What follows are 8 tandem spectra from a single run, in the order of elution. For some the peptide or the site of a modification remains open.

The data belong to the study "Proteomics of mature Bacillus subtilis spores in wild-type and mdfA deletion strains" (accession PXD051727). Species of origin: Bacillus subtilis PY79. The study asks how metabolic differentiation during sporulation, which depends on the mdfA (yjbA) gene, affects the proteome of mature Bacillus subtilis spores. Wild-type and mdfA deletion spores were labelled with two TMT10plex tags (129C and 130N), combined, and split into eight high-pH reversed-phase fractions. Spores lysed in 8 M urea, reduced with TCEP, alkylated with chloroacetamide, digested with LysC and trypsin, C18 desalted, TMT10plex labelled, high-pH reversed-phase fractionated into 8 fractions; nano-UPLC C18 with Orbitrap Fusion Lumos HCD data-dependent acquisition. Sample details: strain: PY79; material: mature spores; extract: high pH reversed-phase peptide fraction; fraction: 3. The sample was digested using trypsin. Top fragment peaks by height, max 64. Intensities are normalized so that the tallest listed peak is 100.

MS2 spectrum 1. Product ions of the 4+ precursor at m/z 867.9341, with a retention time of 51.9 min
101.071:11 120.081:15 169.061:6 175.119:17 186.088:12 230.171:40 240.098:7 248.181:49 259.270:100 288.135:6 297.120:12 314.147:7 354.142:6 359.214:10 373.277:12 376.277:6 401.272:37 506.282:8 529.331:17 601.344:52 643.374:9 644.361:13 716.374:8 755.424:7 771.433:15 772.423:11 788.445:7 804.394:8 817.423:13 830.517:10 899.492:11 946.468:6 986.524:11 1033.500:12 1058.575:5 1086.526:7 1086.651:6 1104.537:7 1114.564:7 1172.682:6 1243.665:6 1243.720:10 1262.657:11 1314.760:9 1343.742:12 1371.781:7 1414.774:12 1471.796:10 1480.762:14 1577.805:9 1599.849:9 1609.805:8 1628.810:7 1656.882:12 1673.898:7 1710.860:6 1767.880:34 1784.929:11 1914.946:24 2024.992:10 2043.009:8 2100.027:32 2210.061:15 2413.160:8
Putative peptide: [TMT6plex]-VDDLQEFDPESYVYGLFSDLVEK[TMT6plex]ADD selected as M+2
Conf.: doubtful, 30%
Other candidates: none in contention
Precursor neutral mass: 3467.707 Da (M+2 peak)
Ions assigned: 101.071: imm Q; 120.081: imm F; 230.171: intact tag; 1480.762: y11; 1609.805: b24++; 2100.027: b16

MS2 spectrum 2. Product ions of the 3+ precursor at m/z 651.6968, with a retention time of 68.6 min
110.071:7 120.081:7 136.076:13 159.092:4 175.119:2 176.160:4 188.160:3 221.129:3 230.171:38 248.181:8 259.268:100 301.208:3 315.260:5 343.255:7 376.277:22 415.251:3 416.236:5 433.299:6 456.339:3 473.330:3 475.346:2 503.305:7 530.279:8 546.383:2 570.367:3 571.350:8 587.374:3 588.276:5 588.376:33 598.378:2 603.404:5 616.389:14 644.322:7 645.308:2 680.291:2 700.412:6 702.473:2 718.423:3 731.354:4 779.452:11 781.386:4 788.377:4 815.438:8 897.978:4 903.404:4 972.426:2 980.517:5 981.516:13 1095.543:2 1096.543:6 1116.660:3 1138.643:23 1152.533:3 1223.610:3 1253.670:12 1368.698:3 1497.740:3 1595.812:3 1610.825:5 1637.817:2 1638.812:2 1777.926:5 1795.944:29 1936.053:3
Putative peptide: [TMT6plex]-IIEDDGGSNVVGLGK[TMT6plex] with a sodium ion in place of a proton (+21.982 Da); the site is not settled
Conf.: fairly confident, 90%
Other candidates: none in contention
Protein's organism: Bacillus subtilis
Precursor neutral mass: 1952.069 Da
Ions assigned: 230.171: intact tag; 315.260: a1; 343.255: b1; 376.277: y1; 433.299: y2; 456.339: b2; 546.383: y3; 603.404: y4; 700.412: b4; 702.473: y5; 1116.660: y10; 1152.533: b9; 1253.670: y11; 1368.698: y12; 1497.740: y13; 1610.825: y14

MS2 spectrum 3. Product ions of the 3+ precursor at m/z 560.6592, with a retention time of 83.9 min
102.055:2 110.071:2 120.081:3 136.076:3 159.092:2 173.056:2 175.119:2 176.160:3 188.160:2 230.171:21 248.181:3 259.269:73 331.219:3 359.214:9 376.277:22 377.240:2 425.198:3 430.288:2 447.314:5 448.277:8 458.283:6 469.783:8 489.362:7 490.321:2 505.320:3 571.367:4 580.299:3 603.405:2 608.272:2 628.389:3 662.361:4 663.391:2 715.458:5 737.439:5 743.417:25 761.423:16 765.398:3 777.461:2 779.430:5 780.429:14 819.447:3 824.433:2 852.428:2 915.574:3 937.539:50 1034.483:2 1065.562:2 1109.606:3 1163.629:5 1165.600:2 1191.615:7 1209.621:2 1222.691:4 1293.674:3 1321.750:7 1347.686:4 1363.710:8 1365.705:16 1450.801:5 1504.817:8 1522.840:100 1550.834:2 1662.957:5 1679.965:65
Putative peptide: [TMT6plex]-EVLGDSLPELK[TMT6plex], carrying a sodium ion in place of a proton (+21.982 Da) at an undetermined site
Conf.: tentative, 40%
Other candidates: none in contention
Precursor neutral mass: 1678.956 Da
Ions assigned: 102.055: imm E; 230.171: intact tag; 331.219: a1; 359.214: b1; 376.277: y1; 430.288: a2; 458.283: b2; 489.362: y2; 571.367: b3; 628.389: b4; 715.458: y4; 765.398: b5; 824.433: a6; 852.428: b6; 915.574: y6; 1109.606: y8; 1191.615: b9; 1222.691: y9; 1321.750: y10; 1679.965: precursor

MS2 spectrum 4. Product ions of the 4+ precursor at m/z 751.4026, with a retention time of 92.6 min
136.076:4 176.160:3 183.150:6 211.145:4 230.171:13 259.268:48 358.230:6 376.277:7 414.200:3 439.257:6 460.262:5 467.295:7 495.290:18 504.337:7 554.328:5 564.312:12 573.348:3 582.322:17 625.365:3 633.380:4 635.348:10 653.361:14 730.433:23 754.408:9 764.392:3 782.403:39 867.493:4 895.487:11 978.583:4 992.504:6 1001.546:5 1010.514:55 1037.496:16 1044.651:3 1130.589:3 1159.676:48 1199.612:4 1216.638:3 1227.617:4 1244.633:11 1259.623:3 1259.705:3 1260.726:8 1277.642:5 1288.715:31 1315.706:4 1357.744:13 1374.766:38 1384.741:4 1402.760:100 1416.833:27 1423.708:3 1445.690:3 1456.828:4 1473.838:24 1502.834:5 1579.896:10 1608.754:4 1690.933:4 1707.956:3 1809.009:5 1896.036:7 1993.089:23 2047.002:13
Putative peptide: [TMT6plex]-GAHSAEIDPSTQYPIIDLLPEQK[TMT6plex] and a sodium ion in place of a proton (+21.982 Da), position not fixed by the fragments
Conf.: fairly confident, 90%
Other candidates: none in contention
Protein's organism: Bacillus subtilis
Precursor neutral mass: 3001.581 Da
Ions assigned: 136.076: imm Y; 183.150: internal PI-CO; 211.145: internal PI; 230.171: intact tag; 358.230: b2; 376.277: y1; 414.200: internal PSTQ; 467.295: a3; 495.290: b3; 504.337: y2; 554.328: a4; 564.312: b4-H2O; 582.322: b4; 625.365: a5; 633.380: y3; 635.348: b5-H2O; 653.361: b5; 730.433: y4; 754.408: a6; 764.392: b6-H2O; 782.403: b6; 867.493: a7; 895.487: b7; 992.504: b8-H2O; 1010.514: b8; 1277.642: b11-H2O; 1416.833: y10; 1423.708: b12; 1579.896: y11; 1690.933: y12-NH3; 1707.956: y12; 1809.009: y13; 1896.036: y14; 1993.089: y15; 2047.002: b17

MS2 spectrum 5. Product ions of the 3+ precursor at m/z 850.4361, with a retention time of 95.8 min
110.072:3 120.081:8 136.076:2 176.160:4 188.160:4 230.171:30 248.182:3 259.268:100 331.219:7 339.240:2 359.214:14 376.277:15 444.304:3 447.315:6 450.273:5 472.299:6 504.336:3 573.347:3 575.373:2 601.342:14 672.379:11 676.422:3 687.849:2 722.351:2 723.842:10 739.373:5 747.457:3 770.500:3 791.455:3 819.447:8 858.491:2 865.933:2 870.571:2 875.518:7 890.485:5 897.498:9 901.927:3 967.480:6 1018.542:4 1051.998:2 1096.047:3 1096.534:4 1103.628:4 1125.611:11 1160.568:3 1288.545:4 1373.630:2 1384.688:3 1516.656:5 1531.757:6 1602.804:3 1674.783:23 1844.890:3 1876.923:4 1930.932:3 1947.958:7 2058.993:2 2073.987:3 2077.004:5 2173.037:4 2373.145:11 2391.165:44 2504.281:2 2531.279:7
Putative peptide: [TMT6plex]-ELEAFAQFGSDLDQATQAK[TMT6plex] + a sodium ion in place of a proton (+21.982 Da) (site open)
Conf.: fairly confident, 90%
Other candidates: none in contention
Protein's organism: Bacillus subtilis
Precursor neutral mass: 2548.286 Da
Ions assigned: 120.081: imm F; 230.171: intact tag; 331.219: a1; 359.214: b1; 376.277: y1; 444.304: a2; 447.315: y2; 472.299: b2; 573.347: a3; 575.373: y3; 601.342: b3; 672.379: b4; 676.422: y4; 747.457: y5; 791.455: a5; 819.447: b5; 858.491: y6-NH3; 865.933: y14++; 875.518: y6; 890.485: b6; 1018.542: b7; 1096.047: y18++; 1103.628: y8; 1384.688: y11; 1531.757: y12; 1674.783: b13

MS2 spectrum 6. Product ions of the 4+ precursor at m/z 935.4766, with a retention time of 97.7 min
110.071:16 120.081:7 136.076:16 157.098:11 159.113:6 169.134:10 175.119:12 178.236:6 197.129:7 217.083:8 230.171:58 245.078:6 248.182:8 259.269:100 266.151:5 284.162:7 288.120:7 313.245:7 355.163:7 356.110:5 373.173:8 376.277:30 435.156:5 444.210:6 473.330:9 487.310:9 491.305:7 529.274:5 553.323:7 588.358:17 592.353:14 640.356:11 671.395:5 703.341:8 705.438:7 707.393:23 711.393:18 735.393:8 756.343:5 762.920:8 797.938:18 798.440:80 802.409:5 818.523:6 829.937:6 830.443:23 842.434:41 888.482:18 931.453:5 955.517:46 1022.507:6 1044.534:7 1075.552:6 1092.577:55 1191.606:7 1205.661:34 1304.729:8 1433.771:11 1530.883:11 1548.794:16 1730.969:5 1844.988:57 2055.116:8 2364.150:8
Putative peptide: [TMT6plex]-VSEALSEK[TMT6plex]LDEADPISQNYFLEVSSPGAER
Conf.: fairly confident, 90%
Other candidates: none in contention
Calculated monoisotopic mass: 3737.9042 Da
Error: -7.2 ppm
Share of listed intensity explained: 15%
Protein's organism: Bacillus subtilis
Precursor neutral mass: 3737.877 Da
Ions assigned: 120.081: imm F; 136.076: imm Y; 175.119: y1; 230.171: intact tag; 529.274: y5; 703.341: y7; 802.409: y8; 931.453: y9; 1044.534: y10; 1191.606: y11; 1530.883: b10; 1730.969: b12

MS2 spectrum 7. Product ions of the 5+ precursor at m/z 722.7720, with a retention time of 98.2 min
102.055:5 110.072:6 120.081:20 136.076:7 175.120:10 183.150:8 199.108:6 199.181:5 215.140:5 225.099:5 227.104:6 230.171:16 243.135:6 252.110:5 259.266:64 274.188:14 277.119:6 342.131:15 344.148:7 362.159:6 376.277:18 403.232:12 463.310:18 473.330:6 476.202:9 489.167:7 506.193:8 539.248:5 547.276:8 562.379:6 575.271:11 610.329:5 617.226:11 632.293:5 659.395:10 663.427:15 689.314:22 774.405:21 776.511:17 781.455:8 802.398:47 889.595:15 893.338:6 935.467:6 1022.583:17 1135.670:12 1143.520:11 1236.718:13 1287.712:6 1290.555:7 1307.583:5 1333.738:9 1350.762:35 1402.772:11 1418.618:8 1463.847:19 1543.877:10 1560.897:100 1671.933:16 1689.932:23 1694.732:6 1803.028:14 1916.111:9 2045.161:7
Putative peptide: SHHNVGGLPEDM[Oxidation]QFELIEPLNTLFK[TMT6plex]DEVR
Conf.: confident, 99%
Other candidates: none in contention
Calculated monoisotopic mass: 3608.8136 Da
Error: +2.8 ppm
Share of listed intensity explained: 71%
Protein's organism: Bacillus subtilis
Precursor neutral mass: 3608.824 Da
Ions assigned: 102.055: imm E; 110.072: imm H; 120.081: imm F; 175.120: y1; 199.108: internal PE-CO; 215.140: internal TL; 225.099: b2; 227.104: internal PE; 230.171: intact tag; 243.135: internal EL; 252.110: internal HN; 274.188: y2; 277.119: internal FE; 342.131: internal PED; 344.148: b3-H2O; 362.159: b3; 403.232: y3; 476.202: b4; 489.167: internal PEDM[Oxidation]; 547.276: a5; 575.271: b5; 617.226: internal PEDM[Oxidation]Q; 632.293: b6; 689.314: b7; 774.405: a8; 802.398: b8; 1022.583: y6; 1135.670: y7; 1143.520: b11; 1236.718: y8; 1290.555: b12; 1333.738: y9-NH3; 1350.762: y9; 1418.618: b13; 1463.847: y10; 1543.877: y11-NH3; 1560.897: y11; 1671.933: y12-H2O; 1689.932: y12; 1694.732: b15; 1803.028: y13; 1916.111: y14; 2045.161: y15

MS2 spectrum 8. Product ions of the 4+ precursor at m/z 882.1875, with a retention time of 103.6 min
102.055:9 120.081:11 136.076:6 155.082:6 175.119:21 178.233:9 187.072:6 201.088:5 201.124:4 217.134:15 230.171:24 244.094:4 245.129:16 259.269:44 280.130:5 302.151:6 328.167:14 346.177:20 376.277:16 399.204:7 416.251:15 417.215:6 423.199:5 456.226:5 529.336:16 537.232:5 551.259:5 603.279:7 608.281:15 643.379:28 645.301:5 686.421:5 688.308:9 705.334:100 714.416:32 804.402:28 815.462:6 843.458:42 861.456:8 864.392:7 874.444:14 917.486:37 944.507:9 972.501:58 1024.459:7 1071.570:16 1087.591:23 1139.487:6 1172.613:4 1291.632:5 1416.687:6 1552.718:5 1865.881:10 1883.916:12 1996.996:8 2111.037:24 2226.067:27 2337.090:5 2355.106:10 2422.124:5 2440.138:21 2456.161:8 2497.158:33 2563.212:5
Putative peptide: [TMT6plex]-WINAEEVTENNIAELTSGTDGIIVPGGFGDR with a sodium ion in place of a proton (+21.982 Da); the site is not settled
Conf.: fairly confident, 90%
Other candidates: none in contention
Protein's organism: Bacillus subtilis
Precursor neutral mass: 3524.721 Da
Ions assigned: 102.055: imm E; 120.081: imm F; 155.082: internal PG; 175.119: y1; 201.088: internal AE; 201.124: internal VT; 230.171: intact tag; 244.094: internal EN; 416.251: b1; 529.336: b2; 551.259: y5; 608.281: y6; 643.379: b3; 686.421: a4; 688.308: y7-NH3; 705.334: y7; 714.416: b4; 804.402: y8; 815.462: a5; 843.458: b5; 917.486: y9; 944.507: a6; 972.501: b6; 1071.570: b7; 1087.591: y11; 1172.613: b8; 1883.916: y19; 1996.996: y20; 2111.037: y21; 2337.090: y23-NH3; 2422.124: b20-NH3